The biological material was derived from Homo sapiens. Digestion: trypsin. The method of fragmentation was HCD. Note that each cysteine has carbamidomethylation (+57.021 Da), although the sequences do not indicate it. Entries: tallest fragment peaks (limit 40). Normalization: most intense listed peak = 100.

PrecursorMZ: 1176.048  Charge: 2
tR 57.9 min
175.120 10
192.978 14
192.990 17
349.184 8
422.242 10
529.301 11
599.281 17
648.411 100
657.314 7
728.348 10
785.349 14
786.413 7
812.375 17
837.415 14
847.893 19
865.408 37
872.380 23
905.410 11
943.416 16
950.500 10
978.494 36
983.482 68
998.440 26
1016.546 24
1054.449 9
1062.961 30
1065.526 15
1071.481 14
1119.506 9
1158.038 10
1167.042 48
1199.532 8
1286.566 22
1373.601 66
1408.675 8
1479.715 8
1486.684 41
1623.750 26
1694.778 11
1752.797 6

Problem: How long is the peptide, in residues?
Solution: The peptide is 22 residues long.

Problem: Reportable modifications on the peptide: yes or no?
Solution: Yes, this peptide carries deamidation on Q17.

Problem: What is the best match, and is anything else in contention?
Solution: LLEGEDAHLSSQQASGQ(+0.98)SYSSR
ID confidence: very high, 99%

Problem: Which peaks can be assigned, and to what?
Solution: 1373.601 = y_13, 1167.042 = precursor-H2O^2+, 1486.684 = y_14, 865.408 = b_8, 978.494 = b_9, 1062.961 = y_20^2+, 998.440 = y_19^2+, 872.380 = y_8, 1286.566 = y_12, 847.893 = y_16^2+, 599.281 = y_5, 943.416 = y_9, 1065.526 = b_10, 785.349 = y_7, 1071.481 = y_10, 837.415 = a_8, 905.410 = y_17^2+, 1694.778 = y_16, 728.348 = b_7, 950.500 = a_9, 175.120 = y_1, 1119.506 = y_21^2+, 1054.449 = y_10-NH3, 349.184 = y_3, 1479.715 = b_14, 1408.675 = b_13, 1199.532 = y_11, 657.314 = b_6, 1752.797 = b_17

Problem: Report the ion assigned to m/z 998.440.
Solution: At m/z 998.440 the ion is y_19^2+, which denotes the last 19 residues (GEDAHLSSQQASGQSYSSR), charge 2+.

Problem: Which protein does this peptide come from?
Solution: Keratin, type I cytoskeletal 16 (KRT16, P08779), residues 420 to 441.